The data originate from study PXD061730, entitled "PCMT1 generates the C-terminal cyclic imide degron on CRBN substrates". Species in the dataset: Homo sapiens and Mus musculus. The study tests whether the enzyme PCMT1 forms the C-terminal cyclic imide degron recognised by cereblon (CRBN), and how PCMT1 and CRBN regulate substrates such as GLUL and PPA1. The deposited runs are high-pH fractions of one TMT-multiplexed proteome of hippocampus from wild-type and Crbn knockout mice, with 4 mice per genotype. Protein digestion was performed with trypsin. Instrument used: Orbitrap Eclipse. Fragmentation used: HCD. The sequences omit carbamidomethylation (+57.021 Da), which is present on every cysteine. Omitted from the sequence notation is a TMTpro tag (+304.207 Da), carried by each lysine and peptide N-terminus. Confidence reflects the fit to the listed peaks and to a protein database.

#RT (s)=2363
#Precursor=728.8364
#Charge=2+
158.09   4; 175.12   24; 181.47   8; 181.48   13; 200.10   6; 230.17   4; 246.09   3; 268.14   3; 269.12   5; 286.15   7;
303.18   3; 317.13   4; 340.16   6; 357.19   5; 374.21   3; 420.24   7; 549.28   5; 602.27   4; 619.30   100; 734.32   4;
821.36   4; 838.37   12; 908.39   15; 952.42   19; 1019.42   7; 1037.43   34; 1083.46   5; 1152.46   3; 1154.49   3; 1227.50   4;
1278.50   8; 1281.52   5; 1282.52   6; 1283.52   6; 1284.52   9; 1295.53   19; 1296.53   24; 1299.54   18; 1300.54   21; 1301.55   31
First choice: DESSDGGMAQR, probability 99%
Precursor error: -0.1 ppm | Matched intensity: 59% | Bonds covered: 9 of 10 | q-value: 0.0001 | Order not shown by the fragments: none
Labelled peaks:
619.30: y(6)
1037.43: y(10)
175.12: y(1)
952.42: b(7)
908.39: y(9)
838.37: b(5)
1019.42: y(10)-H2O
286.15: y(2)-NH3
420.24: b(1)
200.10: AQ internal
1083.46: b(8)
549.28: b(2)
357.19: y(3)-NH3
158.09: y(1)-NH3
734.32: y(7)
317.13: GGMA internal
602.27: y(6)-NH3
821.36: y(8)
374.21: y(3)
1154.49: b(9)
303.18: y(2)
246.09: GGM internal